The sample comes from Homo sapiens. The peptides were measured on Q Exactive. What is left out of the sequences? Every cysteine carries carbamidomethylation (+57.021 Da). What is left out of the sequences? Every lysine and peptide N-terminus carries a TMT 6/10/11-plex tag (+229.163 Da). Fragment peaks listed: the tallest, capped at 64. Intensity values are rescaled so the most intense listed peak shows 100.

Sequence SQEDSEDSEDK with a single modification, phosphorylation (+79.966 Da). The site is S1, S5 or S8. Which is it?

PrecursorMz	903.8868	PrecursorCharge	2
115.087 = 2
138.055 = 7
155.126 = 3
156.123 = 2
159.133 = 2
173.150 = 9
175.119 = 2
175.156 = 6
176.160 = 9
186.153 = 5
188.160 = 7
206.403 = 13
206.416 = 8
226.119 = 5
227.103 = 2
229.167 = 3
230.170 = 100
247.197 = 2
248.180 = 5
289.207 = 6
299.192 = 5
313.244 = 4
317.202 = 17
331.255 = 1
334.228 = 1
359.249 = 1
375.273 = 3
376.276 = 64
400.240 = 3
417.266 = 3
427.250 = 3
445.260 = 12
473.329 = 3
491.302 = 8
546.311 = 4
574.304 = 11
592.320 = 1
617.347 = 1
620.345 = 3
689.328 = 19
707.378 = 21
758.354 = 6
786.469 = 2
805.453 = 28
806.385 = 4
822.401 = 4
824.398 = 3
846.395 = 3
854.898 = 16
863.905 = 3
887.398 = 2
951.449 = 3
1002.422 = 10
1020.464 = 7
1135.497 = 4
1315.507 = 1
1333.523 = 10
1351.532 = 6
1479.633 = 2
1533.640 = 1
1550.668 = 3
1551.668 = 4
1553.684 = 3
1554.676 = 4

y4 at 707.378, y5 at 822.401 and y6 at 951.449 will fit S5 but will not fit S8. b1 at 317.202, b2 at 445.260 and b4 at 689.328 can be explained by S5 but not by S1. Result: site S5, SQEDS[Phospho]EDSEDK.

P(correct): 0.99
What each peak is:
  376.276 y1 +K
  491.302 y2 +D
  620.345 y3 +E
  707.378 y4 +S
  822.401 y5 +D
  951.449 y6 +E
  317.202 b1 +S
  445.260 b2 +Q
  574.304 b3 +E
  689.328 b4 +D
  359.249 y1-NH3
  1020.464 y7-H3PO4
  1135.497 y8-H3PO4
  427.250 b2-H2O
  758.354 b5-H3PO4
  887.398 b6-H3PO4
  1002.422 b7-H3PO4
  1333.523 b10-H3PO4
  289.207 a1
  417.266 a2
  546.311 a3
  854.898 precursor-H3PO4(2+)
  230.170 intact tag